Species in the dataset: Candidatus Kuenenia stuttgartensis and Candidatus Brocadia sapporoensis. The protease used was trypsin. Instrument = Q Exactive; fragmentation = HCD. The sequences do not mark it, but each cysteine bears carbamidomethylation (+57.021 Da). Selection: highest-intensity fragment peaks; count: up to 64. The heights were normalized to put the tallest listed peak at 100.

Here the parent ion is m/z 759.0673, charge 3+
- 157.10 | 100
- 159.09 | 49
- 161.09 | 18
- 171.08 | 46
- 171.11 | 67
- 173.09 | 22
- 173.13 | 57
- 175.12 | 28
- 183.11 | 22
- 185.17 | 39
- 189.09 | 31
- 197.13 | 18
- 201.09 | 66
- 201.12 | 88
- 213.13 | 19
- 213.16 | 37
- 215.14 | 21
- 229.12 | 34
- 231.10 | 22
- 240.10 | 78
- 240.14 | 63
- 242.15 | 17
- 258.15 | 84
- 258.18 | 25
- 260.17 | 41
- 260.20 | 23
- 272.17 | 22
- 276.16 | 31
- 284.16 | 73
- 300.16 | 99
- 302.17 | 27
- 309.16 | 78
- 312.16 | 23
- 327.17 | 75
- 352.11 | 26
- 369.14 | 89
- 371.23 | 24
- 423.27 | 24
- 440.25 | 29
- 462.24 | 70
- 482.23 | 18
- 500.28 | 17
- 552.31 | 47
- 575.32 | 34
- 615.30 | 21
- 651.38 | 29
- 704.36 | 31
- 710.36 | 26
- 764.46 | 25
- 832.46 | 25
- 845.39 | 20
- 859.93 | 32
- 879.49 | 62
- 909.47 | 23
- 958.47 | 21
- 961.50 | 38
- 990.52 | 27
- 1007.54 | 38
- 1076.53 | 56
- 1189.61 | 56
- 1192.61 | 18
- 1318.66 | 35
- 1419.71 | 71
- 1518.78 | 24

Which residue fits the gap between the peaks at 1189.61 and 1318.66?
The residue mass of glutamate (E) is 129.04, which matches the gap of 129.05.

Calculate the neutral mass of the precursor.
2274.180 Da; that is (m/z − 1.00728) times 3.

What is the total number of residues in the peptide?
The peptide is 20 residues long.

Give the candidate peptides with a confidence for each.
  GVTSIVAEVTELDEKEIWEK, 99%

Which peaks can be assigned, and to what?
* 157.10 = b2+
* 300.16 = int VAE
* 258.15 = b3+
* 327.17 = b4-H2O+
* 284.16 = int TSI-H2O
* 1419.71 = y11+
* 462.24 = y3+
* 240.14 = b3-H2O+
* 1189.61 = y9+
* 1076.53 = y8+
* 159.09 = imm. W
* 961.50 = y7+
* 1318.66 = y10+
* 575.32 = y4+
* 859.93 = y14++
* 704.36 = y5+
* 276.16 = y2+
* 440.25 = b5-H2O+
* 302.17 = int TSI
* 710.36 = y11++
* 832.46 = y6+
* 371.23 = int KEI
* 1518.78 = y12+
* 909.47 = y15++
* 500.28 = int EKEI

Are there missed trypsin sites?
Yes, 1; the enzyme did not cut after K15.